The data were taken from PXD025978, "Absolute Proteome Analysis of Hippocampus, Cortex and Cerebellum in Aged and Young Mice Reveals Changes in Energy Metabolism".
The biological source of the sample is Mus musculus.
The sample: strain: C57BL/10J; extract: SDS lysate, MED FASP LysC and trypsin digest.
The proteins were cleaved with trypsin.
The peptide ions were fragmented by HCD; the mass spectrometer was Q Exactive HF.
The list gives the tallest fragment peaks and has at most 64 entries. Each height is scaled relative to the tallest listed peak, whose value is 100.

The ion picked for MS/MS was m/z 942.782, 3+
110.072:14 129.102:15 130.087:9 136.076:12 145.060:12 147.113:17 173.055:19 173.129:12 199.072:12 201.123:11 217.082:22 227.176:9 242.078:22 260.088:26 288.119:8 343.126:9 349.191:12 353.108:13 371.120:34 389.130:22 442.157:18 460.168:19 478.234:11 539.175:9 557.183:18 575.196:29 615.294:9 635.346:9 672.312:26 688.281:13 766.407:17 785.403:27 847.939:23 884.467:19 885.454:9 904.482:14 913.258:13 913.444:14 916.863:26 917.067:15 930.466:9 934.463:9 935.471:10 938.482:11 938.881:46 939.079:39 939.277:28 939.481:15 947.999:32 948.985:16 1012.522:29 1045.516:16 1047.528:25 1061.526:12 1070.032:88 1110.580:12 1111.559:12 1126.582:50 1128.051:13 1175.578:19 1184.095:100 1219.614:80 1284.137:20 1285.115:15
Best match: N[Deamidated]GSEADIDESLYSRQLYVLGHEAMK
Estimated confidence: almost certain, 99%
Molecular formula: C121H188N32O44S; Monoisotopic mass: 2825.3178 Da; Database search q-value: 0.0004; Taxon: Mus musculus; Measured neutral mass: 2825.324 Da; Stretches of unproven order: N1-G2, S13-L16, A23-M24
Peak assignments: 147.113 y1+ | 349.191 y3+ | 478.234 y4+ | 615.294 y5+ | 672.312 y6+ | 785.403 y7+ | 884.467 y8+ | 1047.528 y9+ | 766.407 y13++ | 847.939 y14++ | 904.482 y15++ | 947.999 y16++ | 1012.522 y17++ | 1070.032 y18++ | 1126.582 y19++ | 1184.095 y20++ | 1219.614 y21++ | 1284.137 y22++ | 173.055 b2+ | 260.088 b3+ | 389.130 b4+ | 460.168 b5+ | 575.196 b6+ | 688.281 b7+ | 129.102 y1-H2O+ | 130.087 y1-NH3+ | 939.481 y16-NH3++ | 1061.526 y18-NH3++ | 1175.578 y20-NH3++ | 242.078 b3-H2O+ | 371.120 b4-H2O+ | 442.157 b5-H2O+ | 557.183 b6-H2O+ | 145.060 a2+ | 173.129 int(SL-CO) | 199.072 int(SE-H2O) | 201.123 int(SL) | 217.082 int(SE) | 288.119 int(SEA) | 110.072 imm(H) | 136.076 imm(Y)